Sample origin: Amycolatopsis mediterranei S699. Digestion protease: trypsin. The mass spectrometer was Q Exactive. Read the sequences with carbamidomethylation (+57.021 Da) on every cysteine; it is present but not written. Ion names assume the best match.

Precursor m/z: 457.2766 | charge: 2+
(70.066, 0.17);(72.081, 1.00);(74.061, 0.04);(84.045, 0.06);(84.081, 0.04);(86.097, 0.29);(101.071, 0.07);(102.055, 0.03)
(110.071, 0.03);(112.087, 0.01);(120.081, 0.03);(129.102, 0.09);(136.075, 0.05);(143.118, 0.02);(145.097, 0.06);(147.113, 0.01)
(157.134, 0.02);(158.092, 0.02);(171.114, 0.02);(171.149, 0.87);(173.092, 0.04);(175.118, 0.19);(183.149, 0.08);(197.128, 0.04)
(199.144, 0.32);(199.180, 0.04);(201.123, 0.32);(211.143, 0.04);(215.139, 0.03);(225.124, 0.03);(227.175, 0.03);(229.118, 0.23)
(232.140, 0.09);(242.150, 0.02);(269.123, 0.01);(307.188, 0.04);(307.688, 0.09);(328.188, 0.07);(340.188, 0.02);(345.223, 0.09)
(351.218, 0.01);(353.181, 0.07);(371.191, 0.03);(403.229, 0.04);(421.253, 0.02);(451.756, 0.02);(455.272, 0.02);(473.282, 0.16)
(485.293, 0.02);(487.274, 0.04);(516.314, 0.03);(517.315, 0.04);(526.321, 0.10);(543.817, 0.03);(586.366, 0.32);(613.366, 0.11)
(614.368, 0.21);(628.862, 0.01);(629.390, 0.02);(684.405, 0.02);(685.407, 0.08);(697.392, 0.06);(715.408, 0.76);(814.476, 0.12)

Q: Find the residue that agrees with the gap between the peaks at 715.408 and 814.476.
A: Between the peaks lies a gap of 99.068, matching valine (V), for which the residue mass is 99.068.

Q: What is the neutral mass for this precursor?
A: 912.539 Da, which is the difference m/z − 1.00728 multiplied by 2.

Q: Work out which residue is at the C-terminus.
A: Arginine, written R.

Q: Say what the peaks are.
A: 175.118 [y(1) +R] | 232.140 [y(2) +G] | 345.223 [y(3) +L] | 473.282 [y(4) +Q] | 586.366 [y(5) +L] | 715.408 [y(6) +E] | 814.476 [y(7) +V] | 199.144 [b(2) +VV] | 328.188 [b(3) +E] | 158.092 [y(1)-NH3] | 455.272 [y(4)-H2O] | 697.392 [y(6)-H2O] | 171.149 [a(2)] | 143.118 [LG-CO internal] | 171.114 [LG internal] | 242.150 [LQ internal] | 353.181 [ELQ-H2O internal] | 371.191 [ELQ internal] | 72.081 [immonium V] | 84.045 [immonium E-H2O] | 86.097 [immonium L/I] | 101.071 [immonium Q] | 102.055 [immonium E] | 112.087 [immonium R-NH3]

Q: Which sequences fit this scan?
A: VVELQLGR
Confidence: 99%
Another precursor seems to contribute: DLAPLVER (2+, m/z 456.76): 229.118 [b(2)] | 403.229 [y(3)] | 516.314 [y(4)] | 613.366 [y(5)] | 684.405 [y(6)]